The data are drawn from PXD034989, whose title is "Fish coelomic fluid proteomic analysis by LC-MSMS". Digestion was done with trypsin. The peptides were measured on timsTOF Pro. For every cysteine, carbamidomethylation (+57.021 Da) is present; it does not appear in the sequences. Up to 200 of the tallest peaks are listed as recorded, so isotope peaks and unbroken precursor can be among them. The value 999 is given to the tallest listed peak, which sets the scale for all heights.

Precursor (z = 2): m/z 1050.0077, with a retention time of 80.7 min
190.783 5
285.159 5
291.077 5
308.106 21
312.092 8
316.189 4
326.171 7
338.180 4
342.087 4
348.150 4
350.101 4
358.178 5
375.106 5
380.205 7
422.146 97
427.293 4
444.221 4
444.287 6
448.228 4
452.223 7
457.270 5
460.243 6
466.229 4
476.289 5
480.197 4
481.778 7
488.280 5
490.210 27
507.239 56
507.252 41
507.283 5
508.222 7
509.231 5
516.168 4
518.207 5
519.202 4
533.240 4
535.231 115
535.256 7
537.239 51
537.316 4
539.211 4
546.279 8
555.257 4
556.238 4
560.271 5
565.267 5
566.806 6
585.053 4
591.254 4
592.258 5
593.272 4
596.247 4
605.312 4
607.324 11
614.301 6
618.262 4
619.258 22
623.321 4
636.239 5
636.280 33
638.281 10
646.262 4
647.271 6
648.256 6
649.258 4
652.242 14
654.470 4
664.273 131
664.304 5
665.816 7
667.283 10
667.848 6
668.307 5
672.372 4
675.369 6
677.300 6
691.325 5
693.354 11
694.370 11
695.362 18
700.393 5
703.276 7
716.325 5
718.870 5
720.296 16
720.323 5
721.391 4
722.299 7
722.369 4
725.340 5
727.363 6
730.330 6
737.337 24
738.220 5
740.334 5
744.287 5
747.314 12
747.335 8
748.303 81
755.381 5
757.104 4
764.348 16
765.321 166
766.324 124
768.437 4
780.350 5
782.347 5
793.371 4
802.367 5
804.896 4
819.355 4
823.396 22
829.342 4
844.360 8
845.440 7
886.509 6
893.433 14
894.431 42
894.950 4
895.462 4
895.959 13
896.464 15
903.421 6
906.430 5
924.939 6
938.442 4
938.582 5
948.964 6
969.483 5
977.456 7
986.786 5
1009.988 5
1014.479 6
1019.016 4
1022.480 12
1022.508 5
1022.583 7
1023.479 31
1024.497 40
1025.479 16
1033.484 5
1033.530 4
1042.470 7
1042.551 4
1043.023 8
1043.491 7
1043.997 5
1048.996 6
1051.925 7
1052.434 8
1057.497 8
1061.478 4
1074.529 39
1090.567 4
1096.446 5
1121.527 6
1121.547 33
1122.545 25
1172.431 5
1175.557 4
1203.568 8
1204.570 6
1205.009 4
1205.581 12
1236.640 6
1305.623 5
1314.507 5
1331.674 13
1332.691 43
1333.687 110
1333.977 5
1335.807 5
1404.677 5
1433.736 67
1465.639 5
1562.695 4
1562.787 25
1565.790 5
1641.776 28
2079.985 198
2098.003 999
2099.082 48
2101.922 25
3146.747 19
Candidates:
1. CFNFKAPLVEAESVQTMK	good, 90%
Modifications: only the fixed ones
Chemical formula: C93H147N23O28S2
Precursor error: -10.4 ppm
Intensity explained: 7%
Neutral mass: 2098.001 Da
Order not shown by the fragments: C1-F2, F4-A6, P7-L8, A11-E12, S13-V14, Q15-K18
Peaks accounted for: y4 = 507.252; y6 = 693.354; y8 = 893.433; y9 = 1022.480; y10 = 1121.547; y12 = 1331.674; b2 = 308.106; b3 = 422.146; y10 isotope = 1122.545